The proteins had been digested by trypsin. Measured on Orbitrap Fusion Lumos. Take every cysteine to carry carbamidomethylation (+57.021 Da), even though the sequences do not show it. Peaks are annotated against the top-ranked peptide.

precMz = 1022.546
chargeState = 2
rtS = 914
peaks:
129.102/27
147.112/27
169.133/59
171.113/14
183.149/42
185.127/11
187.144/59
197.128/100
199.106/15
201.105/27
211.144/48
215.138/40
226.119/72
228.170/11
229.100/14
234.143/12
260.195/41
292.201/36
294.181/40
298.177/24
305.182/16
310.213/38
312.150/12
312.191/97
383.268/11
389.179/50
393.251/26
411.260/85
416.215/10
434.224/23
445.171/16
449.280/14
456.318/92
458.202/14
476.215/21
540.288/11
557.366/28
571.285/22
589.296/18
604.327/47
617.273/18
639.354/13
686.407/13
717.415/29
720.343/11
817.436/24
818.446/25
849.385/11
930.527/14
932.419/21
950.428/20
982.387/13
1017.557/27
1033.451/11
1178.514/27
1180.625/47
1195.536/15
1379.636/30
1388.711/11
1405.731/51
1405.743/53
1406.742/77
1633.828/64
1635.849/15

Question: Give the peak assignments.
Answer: 147.112 is y1 +K; 260.195 is y2 +L; 456.318 is y4 +PV; 557.366 is y5 +T; 686.407 is y6 +E; 817.436 is y7 +M; 930.527 is y8 +I; 1017.557 is y9 +S; 1180.625 is y10 +Y; 1405.743 is y12 +PQ; 1633.828 is y14 +PM; 197.128 is b2 +VP; 310.213 is b3 +I; 411.260 is b4 +T; 639.354 is b6 +PM; 129.102 is y1-H2O; 1388.711 is y12-NH3; 292.201 is b3-H2O; 393.251 is b4-H2O; 169.133 is a2; 294.181 is internal PIT-H2O; 298.177 is internal TPV; 312.191 is internal PIT; 389.179 is internal PQY; 476.215 is internal PQYS; 589.296 is internal PQYSI; 617.273 is internal PMPQY; 818.446 is y7 isotope; 1406.742 is y12 isotope

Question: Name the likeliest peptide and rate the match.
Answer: VPITPMPQYSIMETPVLK - 99%

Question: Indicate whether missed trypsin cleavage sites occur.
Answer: None.

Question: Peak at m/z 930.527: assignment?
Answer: The annotation at m/z 930.527 is y8, which stands for the last 8 residues (IMETPVLK), charge 1+.

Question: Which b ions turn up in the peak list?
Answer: b2, b3, b4 and b6.